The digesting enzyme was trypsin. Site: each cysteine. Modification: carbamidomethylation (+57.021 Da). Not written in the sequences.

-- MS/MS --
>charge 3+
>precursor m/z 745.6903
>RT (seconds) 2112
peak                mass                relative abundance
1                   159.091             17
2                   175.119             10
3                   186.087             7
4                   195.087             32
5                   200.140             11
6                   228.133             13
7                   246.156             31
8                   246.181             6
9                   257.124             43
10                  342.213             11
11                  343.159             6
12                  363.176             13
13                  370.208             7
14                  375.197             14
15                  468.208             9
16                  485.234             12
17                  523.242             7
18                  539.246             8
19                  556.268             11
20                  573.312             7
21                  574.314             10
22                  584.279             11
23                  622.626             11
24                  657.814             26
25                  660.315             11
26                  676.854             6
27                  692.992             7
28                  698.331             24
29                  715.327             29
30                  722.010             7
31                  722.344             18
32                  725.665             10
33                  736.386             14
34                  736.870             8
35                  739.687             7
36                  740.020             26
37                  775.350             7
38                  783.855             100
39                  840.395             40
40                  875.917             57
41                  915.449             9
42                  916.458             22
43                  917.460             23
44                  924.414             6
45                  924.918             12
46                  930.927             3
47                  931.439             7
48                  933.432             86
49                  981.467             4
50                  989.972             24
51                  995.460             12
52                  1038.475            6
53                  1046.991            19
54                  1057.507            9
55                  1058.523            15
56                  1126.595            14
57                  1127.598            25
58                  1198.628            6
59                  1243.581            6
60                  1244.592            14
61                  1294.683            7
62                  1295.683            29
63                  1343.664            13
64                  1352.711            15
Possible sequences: {"AANLDAIHDTVHEMARDEAR": "99%"}
Modifications: none
Calculated mass: 2234.0498 Da
Cleavages seen: 12 of 19
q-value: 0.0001
Order not fixed by the main ion series: T10-D17
Peaks accounted for: 175.119: y1; 186.087: int. AN; 200.140: int. NL-CO; 228.133: int. NL; 246.156: y2; 257.124: b3; 342.213: a4; 343.159: int. NLD; 370.208: b4; 375.197: y3; 468.208: b5-NH3; 485.234: b5; 539.246: b6-NH3; 556.268: b6; 657.814: y11++; 660.315: y17+++; 698.331: y18+++; 715.327: y12++; 722.010: y19+++; 722.344: y19+++ isotope; 739.687: prec-H2O+++; 740.020: prec-NH3+++; 775.350: y13-NH3++; 783.855: y13++; 840.395: y14++; 875.917: y15++; 924.918: y16-NH3++; 930.927: b17++; 933.432: y16++; 981.467: y17-NH3++; 989.972: y17++; 995.460: b18++; 1038.475: y18-NH3++; 1046.991: y18++